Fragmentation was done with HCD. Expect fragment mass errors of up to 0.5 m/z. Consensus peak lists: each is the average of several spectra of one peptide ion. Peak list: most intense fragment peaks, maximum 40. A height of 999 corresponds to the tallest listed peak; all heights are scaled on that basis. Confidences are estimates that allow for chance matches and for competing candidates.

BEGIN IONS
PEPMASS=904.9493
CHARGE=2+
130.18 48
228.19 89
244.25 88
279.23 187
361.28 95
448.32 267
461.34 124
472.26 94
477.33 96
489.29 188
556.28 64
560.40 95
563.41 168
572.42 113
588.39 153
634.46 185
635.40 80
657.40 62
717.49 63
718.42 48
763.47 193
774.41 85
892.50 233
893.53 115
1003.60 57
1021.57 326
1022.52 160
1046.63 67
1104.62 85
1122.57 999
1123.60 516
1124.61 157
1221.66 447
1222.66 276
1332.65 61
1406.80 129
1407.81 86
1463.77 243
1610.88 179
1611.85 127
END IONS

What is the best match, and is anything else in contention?
VVFGGQVTEEEADSLTK (prob. 99%)

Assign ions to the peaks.
y3 361.28, y4 448.32, y5 563.41, y6 634.46, y7 763.47, y8 892.50, y9 1021.57, y10 1122.57, y11 1221.66, y13 1406.80, y14 1463.77, y15 1610.88, b6 588.39, b10 1046.63, y1-NH3 130.18, y9-H2O 1003.60, y10-H2O 1104.62, y12-NH3 1332.65, a6 560.40, y6 13C 635.40, y8 13C 893.53, y9 13C 1022.52, y10 13C 1123.60, y11 13C 1222.66, y13 13C 1407.81, y15 13C 1611.85

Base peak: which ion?
The signal at m/z 1122.57 corresponds to y10, namely the last 10 residues (TEEEADSLTK), charge 1+.

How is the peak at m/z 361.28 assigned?
That peak, m/z 361.28, is y3: the last 3 residues (LTK), charge 1+.